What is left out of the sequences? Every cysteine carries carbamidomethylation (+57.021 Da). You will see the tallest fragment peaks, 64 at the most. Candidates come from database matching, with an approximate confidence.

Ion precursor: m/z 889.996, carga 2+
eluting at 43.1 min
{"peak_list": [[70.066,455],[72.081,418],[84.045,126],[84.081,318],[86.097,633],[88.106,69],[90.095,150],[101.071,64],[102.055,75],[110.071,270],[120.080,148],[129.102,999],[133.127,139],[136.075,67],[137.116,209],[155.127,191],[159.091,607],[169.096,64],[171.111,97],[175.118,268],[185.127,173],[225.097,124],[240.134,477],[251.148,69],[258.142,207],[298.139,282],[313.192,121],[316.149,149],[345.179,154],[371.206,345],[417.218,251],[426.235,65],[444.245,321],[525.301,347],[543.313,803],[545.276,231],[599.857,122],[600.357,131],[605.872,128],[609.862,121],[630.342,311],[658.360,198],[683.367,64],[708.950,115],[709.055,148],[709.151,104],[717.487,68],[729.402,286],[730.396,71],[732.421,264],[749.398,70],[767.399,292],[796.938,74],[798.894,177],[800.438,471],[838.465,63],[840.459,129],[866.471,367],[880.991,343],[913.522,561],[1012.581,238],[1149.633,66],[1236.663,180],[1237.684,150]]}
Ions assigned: {"175.118": "y1 +R", "417.218": "y4 +AGN", "545.276": "y5 +Q", "658.360": "y6 +L", "729.402": "y7 +A", "800.438": "y8 +A", "913.522": "y9 +L", "1012.581": "y10 +V", "1149.633": "y11 +H", "1236.663": "y12 +S", "732.421": "y14 2+ +KV", "796.938": "y15 2+ +E", "840.459": "y16 2+ +S", "316.149": "b3 +VSE", "444.245": "b4 +K", "543.313": "b5 +V", "630.342": "b6 +S", "767.399": "b7 +H", "866.471": "b8 +V", "169.096": "b2-H2O", "298.139": "b3-H2O", "426.235": "b4-H2O", "525.301": "b5-H2O", "749.398": "b7-H2O", "880.991": "precursor-H2O 2+", "185.127": "int LA", "225.097": "int SH", "240.134": "int EK-H2O", "258.142": "int EK", "72.081": "V immonium", "84.045": "E-H2O immonium", "84.081": "K-NH3 immonium", "86.097": "L/I immonium", "101.071": "Q immonium", "102.055": "E immonium", "110.071": "H immonium"}
First choice: VSEKVSHVLAALQAGNR
Match probability: 99%
Modifications: none | Chemical formula: C76H131N25O24 | Theoretical neutral mass: 1777.9799 Da | Bonds covered: 14 of 16 | Protein: Talin-1 (TLN1, Q9Y490)

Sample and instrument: Species of origin: Homo sapiens. Recorded for this sample: strain: U2OS; material: cells; method: SILAC labelling, Q Exactive. Protease: trypsin. Fragmentation method: HCD.